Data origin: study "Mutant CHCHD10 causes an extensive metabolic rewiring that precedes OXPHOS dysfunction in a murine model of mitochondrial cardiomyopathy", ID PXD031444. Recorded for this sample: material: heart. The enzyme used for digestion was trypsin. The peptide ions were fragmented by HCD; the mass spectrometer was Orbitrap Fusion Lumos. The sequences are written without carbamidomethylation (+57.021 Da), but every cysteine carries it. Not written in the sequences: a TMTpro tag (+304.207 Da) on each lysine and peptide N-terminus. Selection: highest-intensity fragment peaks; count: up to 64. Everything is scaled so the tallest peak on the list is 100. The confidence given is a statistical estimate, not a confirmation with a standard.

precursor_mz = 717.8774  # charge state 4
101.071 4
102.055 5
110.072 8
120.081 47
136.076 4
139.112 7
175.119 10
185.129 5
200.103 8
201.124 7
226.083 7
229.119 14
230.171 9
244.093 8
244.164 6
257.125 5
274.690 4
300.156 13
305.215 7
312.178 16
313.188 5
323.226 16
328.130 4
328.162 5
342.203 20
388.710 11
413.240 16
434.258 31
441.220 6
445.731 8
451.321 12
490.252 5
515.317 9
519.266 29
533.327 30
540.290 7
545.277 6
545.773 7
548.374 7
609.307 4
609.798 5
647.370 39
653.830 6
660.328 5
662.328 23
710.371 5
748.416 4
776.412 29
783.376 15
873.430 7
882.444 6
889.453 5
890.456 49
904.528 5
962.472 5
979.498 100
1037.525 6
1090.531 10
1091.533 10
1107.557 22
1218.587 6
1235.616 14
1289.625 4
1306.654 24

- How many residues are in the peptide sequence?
  A total of 22 residues.

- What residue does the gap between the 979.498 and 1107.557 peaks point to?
  Observed 128.059, residue mass 128.059, matched to glutamine (Q).

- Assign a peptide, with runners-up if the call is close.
  EVNENFAIDLIAQQPVNEVEHR
How sure: almost certain

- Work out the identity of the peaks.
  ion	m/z
y1 +R	175.119
y2 +H	312.178
y3 +E	441.220
y4 +V	540.290
y6 +NE	783.376
y7 +V	882.444
y8 +P	979.498
y8++	490.252
y9 +Q	1107.557
y10 +Q	1235.616
y11 +A	1306.654
y11++	653.830
y12++ +I	710.371
b1 +E	434.258
b2 +V	533.327
b3 +N	647.370
b4 +E	776.412
b5 +N	890.456
b6 +F	1037.525
y8-NH3	962.472
y9-H2O++	545.277
y9-NH3++	545.773
y10-NH3	1218.587
y10-H2O++	609.307
y10-NH3++	609.798
y11-NH3	1289.625
b2-H2O	515.317
b5-NH3	873.430
b7-NH3	1091.533
a4	748.416
AI internal	185.129
AQ internal	200.103
ID-CO internal	201.124
NE-H2O internal	226.083
ID internal	229.119
NE internal	244.093
QQ internal	257.125
AID internal	300.156
IAQ internal	313.188
AQQ internal	328.162
IDL internal	342.203
AIDL internal	413.240
imm. Q	101.071
imm. E	102.055
imm. H	110.072
imm. F	120.081
whole tag	305.215